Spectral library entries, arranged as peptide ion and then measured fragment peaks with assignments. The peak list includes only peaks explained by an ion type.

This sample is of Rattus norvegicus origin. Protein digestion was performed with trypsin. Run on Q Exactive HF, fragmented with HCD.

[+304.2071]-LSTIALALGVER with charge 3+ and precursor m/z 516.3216
157.097=8 <internal GV>
157.134=25 <internal IA-28>
158.092=11 <y(1)-17>
175.119=68 <y(1)>
185.128=19 <internal IA>
242.150=8 <internal ALG>
287.135=19 <y(2)-17>
305.214=19 <cleaved tag>
390.303=11 <a(1)>
403.229=9 <y(3)>
418.298=48 <b(1)>
443.225=8 <y(4)-17>
460.251=65 <y(4)>
487.320=13 <b(2)-18>
505.330=26 <b(2)>
573.335=42 <y(5)>
578.382=9 <a(3)>
588.367=54 <b(3)-18>
606.378=100 <b(3)>
644.372=57 <y(6)>
691.466=8 <a(4)>
701.450=10 <b(4)-18>
719.462=41 <b(4)>
757.456=23 <y(7)>
790.499=57 <b(5)>
828.493=21 <y(8)>
Confidence in the match: 99%